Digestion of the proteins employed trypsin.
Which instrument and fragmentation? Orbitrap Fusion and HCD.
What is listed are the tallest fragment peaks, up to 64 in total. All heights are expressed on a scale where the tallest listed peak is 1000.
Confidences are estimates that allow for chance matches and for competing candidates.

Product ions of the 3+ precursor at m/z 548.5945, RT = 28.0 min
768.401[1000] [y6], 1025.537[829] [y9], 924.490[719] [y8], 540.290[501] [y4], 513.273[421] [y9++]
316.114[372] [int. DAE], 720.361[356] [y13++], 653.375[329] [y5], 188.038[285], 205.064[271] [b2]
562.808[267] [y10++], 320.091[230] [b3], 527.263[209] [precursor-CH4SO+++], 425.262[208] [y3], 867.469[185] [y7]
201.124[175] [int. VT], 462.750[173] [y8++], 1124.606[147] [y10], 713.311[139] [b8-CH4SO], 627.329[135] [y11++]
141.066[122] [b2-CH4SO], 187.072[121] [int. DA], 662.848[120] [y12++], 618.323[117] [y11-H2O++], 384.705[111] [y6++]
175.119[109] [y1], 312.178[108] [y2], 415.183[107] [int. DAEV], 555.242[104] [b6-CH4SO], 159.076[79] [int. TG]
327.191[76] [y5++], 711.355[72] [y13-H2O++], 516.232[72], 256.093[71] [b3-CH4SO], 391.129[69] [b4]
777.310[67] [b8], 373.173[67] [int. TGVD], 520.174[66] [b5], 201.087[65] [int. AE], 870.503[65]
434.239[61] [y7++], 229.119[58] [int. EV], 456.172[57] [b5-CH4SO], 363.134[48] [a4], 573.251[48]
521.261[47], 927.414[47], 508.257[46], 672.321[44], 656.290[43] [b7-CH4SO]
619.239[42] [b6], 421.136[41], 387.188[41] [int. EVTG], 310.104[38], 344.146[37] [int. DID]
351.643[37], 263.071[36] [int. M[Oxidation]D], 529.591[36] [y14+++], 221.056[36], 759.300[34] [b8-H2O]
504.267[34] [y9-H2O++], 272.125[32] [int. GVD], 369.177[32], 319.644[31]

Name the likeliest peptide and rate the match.
GM[Oxidation]DAEVTGVDIDLHR
Chance of being right: 99%